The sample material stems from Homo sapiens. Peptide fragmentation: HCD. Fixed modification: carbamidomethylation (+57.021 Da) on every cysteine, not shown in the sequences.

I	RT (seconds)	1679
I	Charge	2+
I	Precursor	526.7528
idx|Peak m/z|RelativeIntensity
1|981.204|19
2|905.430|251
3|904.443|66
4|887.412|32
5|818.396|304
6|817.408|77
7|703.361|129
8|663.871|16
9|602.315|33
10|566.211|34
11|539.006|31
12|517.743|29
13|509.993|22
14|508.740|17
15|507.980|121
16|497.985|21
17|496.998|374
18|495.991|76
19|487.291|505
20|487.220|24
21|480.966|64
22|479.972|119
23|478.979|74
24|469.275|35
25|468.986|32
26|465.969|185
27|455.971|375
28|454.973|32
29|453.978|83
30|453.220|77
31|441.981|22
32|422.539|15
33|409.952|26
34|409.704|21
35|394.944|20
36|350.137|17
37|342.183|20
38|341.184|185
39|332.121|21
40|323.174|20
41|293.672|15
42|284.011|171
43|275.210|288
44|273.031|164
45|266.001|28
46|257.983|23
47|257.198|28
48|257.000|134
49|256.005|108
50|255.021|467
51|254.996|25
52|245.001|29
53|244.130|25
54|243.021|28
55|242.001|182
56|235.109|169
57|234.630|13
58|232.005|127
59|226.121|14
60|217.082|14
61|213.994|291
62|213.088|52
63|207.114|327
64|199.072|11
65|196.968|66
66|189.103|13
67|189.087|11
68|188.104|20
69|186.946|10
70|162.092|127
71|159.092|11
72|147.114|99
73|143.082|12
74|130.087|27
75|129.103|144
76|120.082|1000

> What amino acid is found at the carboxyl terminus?
Lysine (K).

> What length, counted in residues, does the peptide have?
Residues: 9.

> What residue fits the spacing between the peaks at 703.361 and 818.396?
Measured gap 115.035 versus residue mass 115.027: a match to asparagine (N) with deamidation.

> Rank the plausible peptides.
FSN[Deamidated]TDPDKK
Reliability: very strong

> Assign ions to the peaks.
120.082 = imm. F | 129.103 = y1-H2O | 130.087 = y1-NH3 | 147.114 = y1 | 189.087 = int N[Deamidated]T-CO | 199.072 = int N[Deamidated]T-H2O | 207.114 = a2 | 213.088 = int DP | 217.082 = int N[Deamidated]T | 235.109 = b2 | 244.130 = int DK | 257.198 = y2-H2O | 275.210 = y2 | 332.121 = b3-H2O | 341.184 = int PDK | 350.137 = b3 | 409.704 = y7^2 | 453.220 = y8^2 | 469.275 = y4-H2O | 487.291 = y4 | 517.743 = prec-H2O^2 | 566.211 = b5 | 602.315 = y5 | 703.361 = y6 | 818.396 = y7 | 887.412 = y8-H2O | 905.430 = y8

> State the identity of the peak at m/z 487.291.
At m/z 487.291 the ion is y4, which denotes the last 4 residues (PDKK), charge 1+.